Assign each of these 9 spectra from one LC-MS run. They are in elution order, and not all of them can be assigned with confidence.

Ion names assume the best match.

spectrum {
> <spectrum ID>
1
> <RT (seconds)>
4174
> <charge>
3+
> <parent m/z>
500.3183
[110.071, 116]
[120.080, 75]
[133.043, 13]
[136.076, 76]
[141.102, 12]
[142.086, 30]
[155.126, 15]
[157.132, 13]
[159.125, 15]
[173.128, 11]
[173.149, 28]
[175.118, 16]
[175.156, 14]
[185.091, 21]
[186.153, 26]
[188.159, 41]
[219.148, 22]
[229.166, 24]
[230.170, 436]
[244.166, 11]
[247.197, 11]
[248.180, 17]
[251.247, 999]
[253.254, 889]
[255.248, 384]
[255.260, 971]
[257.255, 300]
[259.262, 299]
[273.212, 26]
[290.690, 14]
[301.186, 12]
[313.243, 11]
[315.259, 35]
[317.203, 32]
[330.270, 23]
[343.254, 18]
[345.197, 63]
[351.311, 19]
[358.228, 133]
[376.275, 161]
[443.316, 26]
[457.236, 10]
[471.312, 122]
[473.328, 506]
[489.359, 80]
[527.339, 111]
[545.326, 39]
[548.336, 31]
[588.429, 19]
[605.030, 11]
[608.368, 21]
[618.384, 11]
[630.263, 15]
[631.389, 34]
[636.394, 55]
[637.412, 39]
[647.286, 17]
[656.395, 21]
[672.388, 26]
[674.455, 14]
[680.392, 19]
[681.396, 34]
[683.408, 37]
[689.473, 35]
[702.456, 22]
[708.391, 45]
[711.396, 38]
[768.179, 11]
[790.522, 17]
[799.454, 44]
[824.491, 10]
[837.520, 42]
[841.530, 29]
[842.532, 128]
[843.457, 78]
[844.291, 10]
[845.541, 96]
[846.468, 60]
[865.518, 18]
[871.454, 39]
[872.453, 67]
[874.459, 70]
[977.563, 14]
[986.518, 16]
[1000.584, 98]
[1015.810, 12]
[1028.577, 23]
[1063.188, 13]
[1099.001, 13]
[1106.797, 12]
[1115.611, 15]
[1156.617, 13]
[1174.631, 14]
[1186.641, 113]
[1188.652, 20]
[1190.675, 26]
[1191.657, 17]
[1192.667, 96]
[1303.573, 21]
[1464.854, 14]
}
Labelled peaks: [(376.28, "y1 +K(+229.16)"), (489.36, "y2 +L"), (588.43, "y3 +V"), (689.47, "y4 +T"), (790.52, "y5 +T"), (358.23, "b1 +(+229.16)-Q"), (471.31, "b2 +I"), (608.37, "b3 +H"), (443.32, "a2"), (110.07, "Imm-H"), (230.17, "intact tag")]
Call: (+229.16)-QIHTTTVLK(+229.16) - high
Chemical formula: C62[13C]8H121N15[15N]2O18
Theoretical neutral mass: 1497.9285 Da
Matched intensity: 14%
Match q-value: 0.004
Species: Mytilus galloprovincialis
Order not shown by the fragments: none

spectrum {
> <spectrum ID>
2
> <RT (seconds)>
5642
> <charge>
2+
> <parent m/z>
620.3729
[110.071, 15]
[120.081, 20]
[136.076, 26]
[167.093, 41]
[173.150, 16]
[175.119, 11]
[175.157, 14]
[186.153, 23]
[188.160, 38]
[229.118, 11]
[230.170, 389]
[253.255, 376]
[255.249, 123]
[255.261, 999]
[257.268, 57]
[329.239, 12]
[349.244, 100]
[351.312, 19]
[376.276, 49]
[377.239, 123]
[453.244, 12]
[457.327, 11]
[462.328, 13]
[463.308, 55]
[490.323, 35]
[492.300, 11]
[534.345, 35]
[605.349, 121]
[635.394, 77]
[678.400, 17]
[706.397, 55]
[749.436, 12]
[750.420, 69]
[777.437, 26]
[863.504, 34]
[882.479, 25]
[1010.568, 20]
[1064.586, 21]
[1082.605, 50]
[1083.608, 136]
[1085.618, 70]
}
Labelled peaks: [(376.28, "y1 +K(+229.16)"), (463.31, "y2 +S"), (534.35, "y3 +A"), (635.39, "y4 +T"), (750.42, "y5 +D"), (863.50, "y6 +I"), (377.24, "b1 +(+229.16)-F"), (490.32, "b2 +I"), (605.35, "b3 +D"), (706.40, "b4 +T"), (777.44, "b5 +A"), (349.24, "a1"), (462.33, "a2"), (678.40, "a4"), (749.44, "a5"), (120.08, "Imm-F"), (230.17, "intact tag")]
Call: (+229.16)-FIDTASK(+229.16) - high
Chemical formula: C51[13C]8H96N10[15N]2O16
Theoretical neutral mass: 1238.7276 Da
Matched intensity: 37%
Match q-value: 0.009
Species: Mytilus galloprovincialis
Order not shown by the fragments: none

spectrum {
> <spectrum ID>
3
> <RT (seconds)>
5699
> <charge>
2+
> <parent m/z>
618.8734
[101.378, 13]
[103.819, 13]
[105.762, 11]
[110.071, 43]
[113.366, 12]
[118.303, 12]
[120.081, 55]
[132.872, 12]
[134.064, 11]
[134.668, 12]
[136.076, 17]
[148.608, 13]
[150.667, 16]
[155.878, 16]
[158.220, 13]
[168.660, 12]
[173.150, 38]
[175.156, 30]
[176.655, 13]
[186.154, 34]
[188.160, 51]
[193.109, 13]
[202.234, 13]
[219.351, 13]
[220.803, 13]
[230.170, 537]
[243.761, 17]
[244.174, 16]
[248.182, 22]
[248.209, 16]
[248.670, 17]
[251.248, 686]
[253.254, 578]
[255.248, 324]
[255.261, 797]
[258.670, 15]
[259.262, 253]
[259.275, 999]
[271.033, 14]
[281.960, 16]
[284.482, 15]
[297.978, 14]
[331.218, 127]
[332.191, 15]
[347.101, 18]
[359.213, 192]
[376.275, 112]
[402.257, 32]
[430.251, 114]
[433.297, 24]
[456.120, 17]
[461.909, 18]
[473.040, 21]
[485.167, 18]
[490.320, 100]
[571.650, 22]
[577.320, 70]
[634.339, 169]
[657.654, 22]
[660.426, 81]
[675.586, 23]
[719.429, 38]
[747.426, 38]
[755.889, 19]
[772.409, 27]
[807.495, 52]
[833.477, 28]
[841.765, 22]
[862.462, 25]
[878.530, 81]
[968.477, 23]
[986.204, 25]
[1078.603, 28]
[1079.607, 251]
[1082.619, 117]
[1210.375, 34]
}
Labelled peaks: [(376.28, "y1 +K(+229.16)"), (490.32, "y2 +N"), (660.43, "y4 +GI"), (807.50, "y5 +F"), (878.53, "y6 +A"), (359.21, "b1 +(+229.16)-E"), (430.25, "b2 +A"), (577.32, "b3 +F"), (634.34, "b4 +G"), (747.43, "b5 +I"), (331.22, "a1"), (402.26, "a2"), (719.43, "a5"), (120.08, "Imm-F"), (230.17, "intact tag")]
Call: (+229.16)-EAFGINK(+229.16) - moderate

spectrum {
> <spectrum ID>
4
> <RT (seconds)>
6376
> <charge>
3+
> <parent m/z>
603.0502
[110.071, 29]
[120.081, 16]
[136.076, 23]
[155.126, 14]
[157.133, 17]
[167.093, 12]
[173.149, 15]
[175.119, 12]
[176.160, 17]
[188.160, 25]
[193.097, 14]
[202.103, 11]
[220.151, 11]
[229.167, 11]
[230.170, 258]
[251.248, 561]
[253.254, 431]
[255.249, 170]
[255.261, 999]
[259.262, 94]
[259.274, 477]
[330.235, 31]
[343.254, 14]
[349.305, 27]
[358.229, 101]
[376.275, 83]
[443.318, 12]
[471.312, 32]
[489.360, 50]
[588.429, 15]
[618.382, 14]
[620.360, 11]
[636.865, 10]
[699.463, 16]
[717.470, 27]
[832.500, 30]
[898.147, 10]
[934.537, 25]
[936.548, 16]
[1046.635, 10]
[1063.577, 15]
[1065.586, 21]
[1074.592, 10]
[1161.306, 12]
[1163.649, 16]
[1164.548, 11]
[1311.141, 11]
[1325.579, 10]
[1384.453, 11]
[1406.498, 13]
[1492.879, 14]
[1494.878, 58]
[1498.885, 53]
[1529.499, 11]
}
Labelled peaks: [(376.28, "y1 +K(+229.16)"), (489.36, "y2 +I"), (588.43, "y3 +V"), (717.47, "y4 +E"), (832.50, "y5 +D"), (358.23, "b1 +(+229.16)-Q"), (471.31, "b2 +I"), (618.38, "b3 +F"), (699.46, "y4-H2O"), (330.24, "a1"), (443.32, "a2"), (120.08, "Imm-F"), (230.17, "intact tag")]
Call: (+229.16)-QIFK(+229.16)DEVIK(+229.16) - high
Chemical formula: C76[13C]12H146N15[15N]3O21
Theoretical neutral mass: 1806.1224 Da
Matched intensity: 17%
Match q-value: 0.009
Species: Mytilus galloprovincialis
Order not shown by the fragments: none

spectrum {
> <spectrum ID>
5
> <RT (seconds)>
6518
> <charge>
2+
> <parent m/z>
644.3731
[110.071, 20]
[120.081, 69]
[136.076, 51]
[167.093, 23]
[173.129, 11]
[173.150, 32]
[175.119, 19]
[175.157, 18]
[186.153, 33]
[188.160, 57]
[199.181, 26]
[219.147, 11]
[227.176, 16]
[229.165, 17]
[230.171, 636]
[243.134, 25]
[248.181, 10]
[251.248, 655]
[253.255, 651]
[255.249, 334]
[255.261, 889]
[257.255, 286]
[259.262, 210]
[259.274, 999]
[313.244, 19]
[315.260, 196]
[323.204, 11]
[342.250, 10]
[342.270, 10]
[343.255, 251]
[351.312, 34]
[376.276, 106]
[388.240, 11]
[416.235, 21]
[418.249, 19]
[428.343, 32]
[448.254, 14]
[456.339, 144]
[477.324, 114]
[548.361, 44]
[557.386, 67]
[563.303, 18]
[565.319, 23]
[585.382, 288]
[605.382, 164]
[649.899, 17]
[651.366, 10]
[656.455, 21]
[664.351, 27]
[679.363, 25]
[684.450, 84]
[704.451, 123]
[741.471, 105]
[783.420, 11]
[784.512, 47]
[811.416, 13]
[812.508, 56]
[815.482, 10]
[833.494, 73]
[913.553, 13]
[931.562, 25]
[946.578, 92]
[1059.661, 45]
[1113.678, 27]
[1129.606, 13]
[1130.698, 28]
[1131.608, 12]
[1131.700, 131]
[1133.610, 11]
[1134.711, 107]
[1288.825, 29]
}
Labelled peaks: [(376.28, "y1 +K(+229.16)"), (477.32, "y2 +T"), (416.24, "b2 +(+229.16)-GE"), (563.30, "b3 +F"), (664.35, "b4 +T"), (811.42, "b5 +F"), (388.24, "a2"), (783.42, "a5"), (120.08, "Imm-F"), (230.17, "intact tag")]
Call: (+229.16)-GEFTFTK(+229.16) - low
Another precursor seems to contribute: (+229.16)-LLEVGATK(+229.16), 2+, precursor 644.92. Ions: b2 456.34, y3 548.36, b3 585.38, y4 605.38, b4 684.45, y5 704.45, b5 741.47, b6 812.51, y6 833.49, b7 913.55, y7 946.58

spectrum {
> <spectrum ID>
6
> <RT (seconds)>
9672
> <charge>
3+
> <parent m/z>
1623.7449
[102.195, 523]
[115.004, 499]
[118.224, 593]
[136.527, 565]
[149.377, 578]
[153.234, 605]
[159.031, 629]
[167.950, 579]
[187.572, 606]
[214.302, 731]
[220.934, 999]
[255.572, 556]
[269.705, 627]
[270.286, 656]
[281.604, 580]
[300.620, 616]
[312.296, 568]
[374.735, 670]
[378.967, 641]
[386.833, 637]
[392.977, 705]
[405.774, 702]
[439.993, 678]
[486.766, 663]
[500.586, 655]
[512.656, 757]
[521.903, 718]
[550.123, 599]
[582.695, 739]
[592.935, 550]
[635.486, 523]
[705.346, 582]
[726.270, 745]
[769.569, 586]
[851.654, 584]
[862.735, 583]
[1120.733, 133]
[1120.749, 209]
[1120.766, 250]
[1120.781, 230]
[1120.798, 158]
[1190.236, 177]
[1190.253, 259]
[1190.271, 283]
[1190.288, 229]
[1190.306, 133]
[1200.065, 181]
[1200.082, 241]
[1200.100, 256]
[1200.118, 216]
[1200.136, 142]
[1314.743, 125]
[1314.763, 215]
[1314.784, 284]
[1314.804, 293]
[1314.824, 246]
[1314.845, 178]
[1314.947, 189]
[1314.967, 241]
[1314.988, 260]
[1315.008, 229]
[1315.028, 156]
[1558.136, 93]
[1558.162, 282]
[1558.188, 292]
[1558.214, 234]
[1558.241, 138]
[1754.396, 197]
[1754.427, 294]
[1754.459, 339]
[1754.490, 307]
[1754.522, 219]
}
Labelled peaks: -
Call: no reliable match

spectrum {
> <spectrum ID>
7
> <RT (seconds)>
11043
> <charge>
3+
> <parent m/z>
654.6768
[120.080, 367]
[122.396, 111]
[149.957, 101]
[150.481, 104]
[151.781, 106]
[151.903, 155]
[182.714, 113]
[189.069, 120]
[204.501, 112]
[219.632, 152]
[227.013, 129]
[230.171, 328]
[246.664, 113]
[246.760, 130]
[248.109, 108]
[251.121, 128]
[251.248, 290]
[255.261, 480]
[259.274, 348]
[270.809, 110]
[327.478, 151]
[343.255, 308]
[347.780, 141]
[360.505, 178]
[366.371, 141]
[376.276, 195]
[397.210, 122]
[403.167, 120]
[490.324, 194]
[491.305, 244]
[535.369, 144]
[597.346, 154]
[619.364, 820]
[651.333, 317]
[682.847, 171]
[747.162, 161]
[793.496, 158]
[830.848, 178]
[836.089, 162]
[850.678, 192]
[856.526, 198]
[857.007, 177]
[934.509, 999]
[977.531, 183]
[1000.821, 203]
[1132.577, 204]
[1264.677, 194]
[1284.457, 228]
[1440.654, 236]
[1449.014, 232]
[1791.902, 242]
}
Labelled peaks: [(376.28, "y1 +K(+229.16)"), (491.31, "y2 +D"), (651.33, "y3 +C(+57.02)"), (343.26, "b1 +(+229.16)-L"), (490.32, "b2 +F"), (619.36, "b3 +E"), (934.51, "b6 +ISD"), (120.08, "Imm-F"), (230.17, "intact tag")]
Call: (+229.16)-LFEISDVMFC(+57.02)DK(+229.16) - high
Chemical formula: C83[13C]8H142N16[15N]2O25S2
Theoretical neutral mass: 1961.0044 Da
Matched intensity: 34%
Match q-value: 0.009
Species: Mytilus galloprovincialis
Order not shown by the fragments: I4-D6, V7-F9

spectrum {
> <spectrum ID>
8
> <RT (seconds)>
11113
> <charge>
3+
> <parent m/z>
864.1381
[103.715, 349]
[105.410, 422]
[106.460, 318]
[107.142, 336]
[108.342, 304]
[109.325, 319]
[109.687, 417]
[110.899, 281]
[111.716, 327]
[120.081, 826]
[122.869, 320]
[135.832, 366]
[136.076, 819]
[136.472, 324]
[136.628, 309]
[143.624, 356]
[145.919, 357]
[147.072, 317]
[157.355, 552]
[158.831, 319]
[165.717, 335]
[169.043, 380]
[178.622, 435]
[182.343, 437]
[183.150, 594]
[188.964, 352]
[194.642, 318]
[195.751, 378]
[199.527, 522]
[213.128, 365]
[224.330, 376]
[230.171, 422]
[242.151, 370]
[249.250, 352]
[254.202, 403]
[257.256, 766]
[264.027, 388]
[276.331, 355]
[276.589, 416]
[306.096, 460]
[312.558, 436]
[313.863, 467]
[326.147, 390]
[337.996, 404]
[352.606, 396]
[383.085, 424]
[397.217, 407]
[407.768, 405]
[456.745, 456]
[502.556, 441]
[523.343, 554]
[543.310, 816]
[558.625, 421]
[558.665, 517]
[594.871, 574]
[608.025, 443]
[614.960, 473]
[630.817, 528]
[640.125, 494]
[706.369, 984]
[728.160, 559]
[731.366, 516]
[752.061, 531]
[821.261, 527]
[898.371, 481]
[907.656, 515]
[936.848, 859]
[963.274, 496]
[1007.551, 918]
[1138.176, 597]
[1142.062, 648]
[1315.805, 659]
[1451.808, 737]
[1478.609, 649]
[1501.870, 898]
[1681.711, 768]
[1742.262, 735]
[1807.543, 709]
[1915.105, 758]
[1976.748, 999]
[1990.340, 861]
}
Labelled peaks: -
Call: no confident match

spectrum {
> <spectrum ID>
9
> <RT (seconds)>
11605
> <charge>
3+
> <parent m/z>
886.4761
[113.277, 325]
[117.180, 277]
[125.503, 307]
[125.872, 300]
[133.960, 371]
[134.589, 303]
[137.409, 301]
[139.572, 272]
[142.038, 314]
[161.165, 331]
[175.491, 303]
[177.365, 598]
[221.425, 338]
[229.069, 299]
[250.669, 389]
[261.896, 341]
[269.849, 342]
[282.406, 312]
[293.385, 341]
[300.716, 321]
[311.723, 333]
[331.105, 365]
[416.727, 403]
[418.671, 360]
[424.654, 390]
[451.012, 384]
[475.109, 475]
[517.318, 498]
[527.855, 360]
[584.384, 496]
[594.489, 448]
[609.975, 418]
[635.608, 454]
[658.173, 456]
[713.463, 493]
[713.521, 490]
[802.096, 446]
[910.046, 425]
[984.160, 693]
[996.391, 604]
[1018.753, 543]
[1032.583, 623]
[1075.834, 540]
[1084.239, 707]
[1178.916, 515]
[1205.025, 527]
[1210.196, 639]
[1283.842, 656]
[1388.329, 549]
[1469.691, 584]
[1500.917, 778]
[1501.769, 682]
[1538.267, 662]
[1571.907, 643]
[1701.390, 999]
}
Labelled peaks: -
Call: unknown

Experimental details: The origin of the sample is Mytilus galloprovincialis. Experimental condition: run type: fraction series; material: hemocytes; tmt mix: 5 control and 5 Vibrio splendidus infected pools; fraction: high pH fraction 6. Protein digestion was performed with trypsin. MS used: LTQ Orbitrap Elite.